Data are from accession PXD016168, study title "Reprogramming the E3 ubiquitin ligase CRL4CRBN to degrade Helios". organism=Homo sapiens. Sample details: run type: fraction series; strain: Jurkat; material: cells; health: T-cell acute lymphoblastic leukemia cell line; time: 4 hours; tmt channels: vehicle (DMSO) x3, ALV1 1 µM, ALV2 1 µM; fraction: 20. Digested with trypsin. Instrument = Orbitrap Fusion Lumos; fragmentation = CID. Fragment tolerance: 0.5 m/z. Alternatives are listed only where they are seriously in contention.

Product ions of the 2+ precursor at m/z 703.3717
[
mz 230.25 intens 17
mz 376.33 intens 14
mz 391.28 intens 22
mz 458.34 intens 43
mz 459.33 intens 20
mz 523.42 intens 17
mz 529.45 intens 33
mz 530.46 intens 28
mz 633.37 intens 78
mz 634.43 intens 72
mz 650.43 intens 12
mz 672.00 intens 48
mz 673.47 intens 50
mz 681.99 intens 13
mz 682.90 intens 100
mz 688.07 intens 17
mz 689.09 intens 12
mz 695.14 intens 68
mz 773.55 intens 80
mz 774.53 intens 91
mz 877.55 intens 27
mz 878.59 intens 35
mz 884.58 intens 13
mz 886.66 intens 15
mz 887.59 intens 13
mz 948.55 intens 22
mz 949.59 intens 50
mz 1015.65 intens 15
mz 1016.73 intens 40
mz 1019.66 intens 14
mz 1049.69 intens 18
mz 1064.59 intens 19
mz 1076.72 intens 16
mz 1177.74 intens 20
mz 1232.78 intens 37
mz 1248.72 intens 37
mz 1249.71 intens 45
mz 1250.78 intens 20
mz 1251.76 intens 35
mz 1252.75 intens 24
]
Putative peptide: (tmt)-LDSLDIESER 90%
Modified residues: a TMT 6/10/11-plex tag on the N-terminus; Chemical formula: C56[13C]4H101N14[15N]O23; Calculated mass: 1404.7299 Da; Precursor mass error: -0.8 ppm
Ions assigned: 391.28 is y3 | 458.34 is b2 | 523.42 is y9-H2O++ | 633.37 is y5 | 773.55 is b5 | 886.66 is b6 | 948.55 is y8 | 1015.65 is b7